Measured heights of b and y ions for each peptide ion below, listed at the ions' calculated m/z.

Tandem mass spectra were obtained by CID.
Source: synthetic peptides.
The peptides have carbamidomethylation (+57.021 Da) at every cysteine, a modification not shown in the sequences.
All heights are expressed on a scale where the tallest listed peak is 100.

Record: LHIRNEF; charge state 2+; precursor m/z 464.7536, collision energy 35
166.086 10 y1
251.150 67 b2
295.129 1 y2
317.693 2 b5²⁺
364.234 18 b3
382.214 58 b6²⁺
408.212 93 y6²⁺
520.335 4 b4
565.273 24 y4
634.378 3 b5
678.357 100 y5
763.421 7 b6
815.416 2 y6

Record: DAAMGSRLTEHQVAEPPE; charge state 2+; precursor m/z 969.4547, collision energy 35
342.166 48 y3
389.149 1 b4
471.209 2 y4
518.241 1 y9²⁺
568.765 1 y10²⁺
585.272 1 b11²⁺
641.314 2 y6
649.301 9 b12²⁺
689.304 1 b7
698.836 11 b13²⁺
734.354 6 b14²⁺
769.373 3 y7
775.384 2 y14²⁺
798.875 49 b15²⁺
802.388 3 b8
840.904 7 y15²⁺
847.402 22 b16²⁺
876.423 6 y16²⁺
895.928 24 b17²⁺
903.435 7 b9
906.432 6 y8
911.941 35 y17²⁺
1032.478 11 b10
1035.474 1 y9
1136.522 4 y10
1169.537 10 b11
1297.595 9 b12
1396.664 13 b13
1467.701 13 b14
1549.760 2 y14
1596.744 100 b15

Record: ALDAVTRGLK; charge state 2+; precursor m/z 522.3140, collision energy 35
185.128 18 b2
260.197 3 y2
300.155 40 b3
317.218 11 y3
337.221 5 y6²⁺
364.208 3 b7²⁺
371.193 23 b4
372.740 91 y7²⁺
392.719 2 b8²⁺
430.253 100 y8²⁺
449.261 2 b9²⁺
470.261 8 b5
473.319 13 y4
486.795 41 y9²⁺
571.309 3 b6
574.367 86 y5
673.436 57 y6
727.410 17 b7
744.473 44 y7
784.431 14 b8
859.500 83 y8
897.515 52 b9

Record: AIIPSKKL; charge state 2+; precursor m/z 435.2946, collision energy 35
185.128 30 b2
260.197 2 y2
286.692 5 y5²⁺
298.213 13 b3
343.234 39 y6²⁺
399.776 2 y7²⁺
475.324 2 y4
572.377 100 y5
610.392 2 b6
685.461 21 y6
738.487 3 b7

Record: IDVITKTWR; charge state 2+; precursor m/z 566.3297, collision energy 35
175.119 2 y1
229.118 8 b2
328.187 20 b3
346.198 6 y5²⁺
361.198 6 y2
402.740 8 y6²⁺
441.271 5 b4
452.274 100 y7²⁺
462.246 22 y3
509.788 28 y8²⁺
542.318 4 b5
590.341 18 y4
670.413 2 b6
691.389 56 y5
771.461 2 b7
804.473 26 y6
903.541 6 y7
1018.568 2 y8

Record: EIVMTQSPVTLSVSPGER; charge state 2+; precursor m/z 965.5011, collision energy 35
342.202 3 b3
361.183 2 y3
458.236 41 y4
473.243 5 b4
545.268 80 y5
571.314 4 y11²⁺
574.291 6 b5
614.830 2 y12²⁺
644.336 18 y6
678.859 3 y13²⁺
702.349 11 b6
729.383 8 y14²⁺
731.368 100 y7
789.381 21 b7
794.904 24 y15²⁺
844.452 35 y8
886.434 3 b8
900.980 5 y17²⁺
945.500 37 y9
985.502 11 b9
1044.568 3 y10
1086.550 8 b10
1141.621 92 y11
1199.634 31 b11
1228.653 59 y12
1286.666 9 b12
1356.712 17 y13
1385.734 18 b13
1457.759 21 y14
1472.766 17 b14
1588.800 7 y15
1755.883 4 b17

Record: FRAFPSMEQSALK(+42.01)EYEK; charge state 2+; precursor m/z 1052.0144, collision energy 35
304.177 3 b2
375.214 7 b3
439.219 45 y3
505.264 3 y8²⁺
522.282 21 b4
568.261 33 y4
569.293 4 y9²⁺
591.274 8 b10²⁺
619.335 3 b5
626.793 1 b11²⁺
633.814 1 y10²⁺
683.335 1 b12²⁺
699.334 4 y11²⁺
706.367 4 b6
738.367 44 y5
768.387 10 b13²⁺
791.377 2 y13²⁺
832.909 8 b14²⁺
837.408 24 b7
851.451 23 y6
900.430 9 y15²⁺
914.440 9 b15²⁺
922.488 10 y7
966.450 52 b8
978.962 29 b16²⁺
1009.520 34 y8
1094.509 37 b9
1137.579 22 y9
1181.541 15 b10
1252.578 53 b11
1266.621 18 y10
1365.662 87 b12
1397.662 14 y11
1484.694 3 y12
1535.767 96 b13
1581.746 54 y13
1664.810 100 b14
1728.815 6 y14
1799.852 14 y15
1827.873 23 b15
1956.916 29 b16

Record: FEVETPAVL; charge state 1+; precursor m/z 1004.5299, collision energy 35
376.187 3 b3
399.260 17 y4
500.308 5 y5
606.277 7 b5
629.350 3 y6
703.330 4 b6
774.367 13 b7
873.435 100 b8

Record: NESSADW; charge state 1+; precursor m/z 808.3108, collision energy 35
244.093 8 b2
320.124 7 y2
331.125 6 b3
391.161 2 y3
418.157 7 b4
478.193 9 y4
489.194 18 b5
565.225 27 y5
604.221 100 b6
694.268 5 y6

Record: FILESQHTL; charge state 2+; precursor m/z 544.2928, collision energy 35
233.150 48 y2
261.160 39 b2
370.208 4 y3
374.244 9 b3
414.217 13 y7²⁺
470.759 4 y8²⁺
478.745 61 b8²⁺
498.267 13 y4
503.286 17 b4
585.299 26 y5
714.342 30 y6
827.426 100 y7
855.436 4 b7

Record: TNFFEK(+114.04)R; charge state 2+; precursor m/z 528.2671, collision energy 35
175.119 7 y1
216.098 49 b2
363.166 35 b3
417.257 32 y2
420.722 34 y5²⁺
477.743 19 y6²⁺
510.235 18 b4
546.299 40 y3
639.277 9 b5
693.368 90 y4
840.436 100 y5
881.415 7 b6

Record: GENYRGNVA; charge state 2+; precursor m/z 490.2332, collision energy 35
187.071 5 b2
189.123 4 y2
301.114 1 b3
360.188 5 y4
396.175 1 b7²⁺
397.201 12 y7²⁺
445.709 100 b8²⁺
461.723 1 y8²⁺
464.178 5 b4
516.289 4 y5
620.279 8 b5
677.300 3 b6
679.352 4 y6
791.343 12 b7
793.395 15 y7
890.411 3 b8

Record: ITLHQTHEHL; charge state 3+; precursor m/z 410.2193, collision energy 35
132.102 1 y1
215.139 10 b2
268.135 1 y4²⁺
269.161 1 y2
328.223 1 b3
347.698 4 b6²⁺
382.688 4 y6²⁺
398.203 11 y3
416.227 1 b7²⁺
451.217 17 y7²⁺
465.282 5 b4
480.749 3 b8²⁺
507.759 100 y8²⁺
535.262 10 y4
549.278 17 b9²⁺
558.283 99 y9²⁺
636.310 2 y5
764.369 2 y6

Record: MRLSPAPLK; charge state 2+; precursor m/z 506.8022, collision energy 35
147.113 6 y1
260.197 17 y2
288.149 3 b2
328.681 3 b6²⁺
357.250 27 y3
363.231 3 y7²⁺
377.207 41 b7²⁺
428.287 1 y4
433.749 100 b8²⁺
441.282 4 y8²⁺
488.265 28 b4
525.340 23 y5
585.318 1 b5
612.372 3 y6
656.355 68 b6
725.456 7 y7
753.408 39 b7
866.492 42 b8